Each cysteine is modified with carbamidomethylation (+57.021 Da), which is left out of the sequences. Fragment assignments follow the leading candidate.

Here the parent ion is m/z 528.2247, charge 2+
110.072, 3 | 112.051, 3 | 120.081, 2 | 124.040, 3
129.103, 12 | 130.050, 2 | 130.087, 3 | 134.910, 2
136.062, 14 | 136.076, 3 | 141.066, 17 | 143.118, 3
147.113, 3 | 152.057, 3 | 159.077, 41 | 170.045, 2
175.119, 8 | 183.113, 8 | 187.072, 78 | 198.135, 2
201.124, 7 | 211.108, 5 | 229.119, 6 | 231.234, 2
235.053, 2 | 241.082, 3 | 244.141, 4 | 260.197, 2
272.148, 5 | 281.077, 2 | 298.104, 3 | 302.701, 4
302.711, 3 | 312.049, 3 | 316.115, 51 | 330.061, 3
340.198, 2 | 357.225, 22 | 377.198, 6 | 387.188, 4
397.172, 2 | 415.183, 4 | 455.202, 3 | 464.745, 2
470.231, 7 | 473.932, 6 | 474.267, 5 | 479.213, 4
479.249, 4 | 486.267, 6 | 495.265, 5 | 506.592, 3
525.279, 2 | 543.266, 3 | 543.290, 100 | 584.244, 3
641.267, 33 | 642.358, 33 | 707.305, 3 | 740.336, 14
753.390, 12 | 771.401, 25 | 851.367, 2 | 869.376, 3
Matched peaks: {"y1 +R": 175.12, "y3 +LS[Phospho]": 455.20, "y4 +E": 584.24, "y5 +G": 641.27, "y6 +V": 740.34, "y7 +E": 869.38, "b2 +GE": 187.07, "b3 +E": 316.12, "b4 +V": 415.18, "y2-H3PO4": 244.14, "y3-H3PO4": 357.23, "y4-H3PO4": 486.27, "y5-H3PO4": 543.29, "y5-H3PO4 2+": 272.15, "y6-H3PO4": 642.36, "y7-H3PO4": 771.40, "y7-H2O": 851.37, "b3-H2O": 298.10, "b4-H2O": 397.17, "a2": 159.08, "a4": 387.19, "internal EV-CO": 201.12, "internal EV-H2O": 211.11, "internal EV": 229.12}
Candidates:
1. GEEVGELS[Phospho]R (99%)
Elemental formula: C39H67N12O20P
Calculated mass: 1054.4332 Da
Protein match: 2',3'-cyclic-nucleotide 3'-phosphodiesterase (CNP, P09543)
Protein positions: 361-369
Protein's organism: Homo sapiens
Neutral mass: 1054.435 Da

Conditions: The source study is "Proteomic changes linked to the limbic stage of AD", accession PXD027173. Taxon: Homo sapiens. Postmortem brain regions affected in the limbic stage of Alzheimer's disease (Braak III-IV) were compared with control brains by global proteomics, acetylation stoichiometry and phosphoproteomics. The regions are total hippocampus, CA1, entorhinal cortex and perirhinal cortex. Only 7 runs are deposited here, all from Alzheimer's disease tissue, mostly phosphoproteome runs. Experimental condition: material: brain tissue, hippocampal formation; clinical group: Alzheimer's disease (Braak stage III-IV); extract: Fe(III)-IMAC phosphopeptide enrichment. The sample was digested using trypsin. Measured on Q Exactive HF (HCD).